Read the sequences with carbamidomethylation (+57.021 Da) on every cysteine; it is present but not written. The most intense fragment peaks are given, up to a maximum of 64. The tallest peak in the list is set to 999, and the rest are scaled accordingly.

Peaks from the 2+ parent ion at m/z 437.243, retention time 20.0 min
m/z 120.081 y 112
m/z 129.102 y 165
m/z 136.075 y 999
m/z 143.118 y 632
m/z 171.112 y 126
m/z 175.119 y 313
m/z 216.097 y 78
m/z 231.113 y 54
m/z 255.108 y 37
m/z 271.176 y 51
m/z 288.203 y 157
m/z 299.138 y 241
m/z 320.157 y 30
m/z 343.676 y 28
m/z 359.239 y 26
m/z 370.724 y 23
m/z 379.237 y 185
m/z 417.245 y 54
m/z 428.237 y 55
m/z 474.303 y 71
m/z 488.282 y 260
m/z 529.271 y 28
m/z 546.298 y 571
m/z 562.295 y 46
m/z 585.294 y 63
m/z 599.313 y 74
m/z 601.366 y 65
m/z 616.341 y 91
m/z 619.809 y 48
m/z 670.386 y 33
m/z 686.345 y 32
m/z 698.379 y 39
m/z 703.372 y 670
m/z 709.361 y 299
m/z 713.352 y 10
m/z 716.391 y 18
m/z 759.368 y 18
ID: GISQAEIR
Confidence: very high, 99%
Modified residues: none
Elemental formula: C36H64N12O13
Explained intensity: 45%
Cleavages seen: 6 of 7
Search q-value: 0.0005
Protein match: General transcription factor 3C polypeptide 1 (GTF3C1, Q12789)
Position in protein: 383-390
Measured neutral mass: 872.471 Da
Peak labels: 143.118 -> a2; 171.112 -> b2; 175.119 -> y1; 216.097 -> internal SQ; 271.176 -> y2-NH3; 288.203 -> y2; 343.676 -> y6-NH3++; 417.245 -> y3; 428.237 -> prec-H2O++; 488.282 -> y4; 599.313 -> y5-NH3; 616.341 -> y5; 686.345 -> y6-NH3; 703.372 -> y6

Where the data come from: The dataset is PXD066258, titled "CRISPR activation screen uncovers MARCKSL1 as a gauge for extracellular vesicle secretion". Taxon: Homo sapiens. Proteolytic enzyme: trypsin. Fragmentation was done with HCD.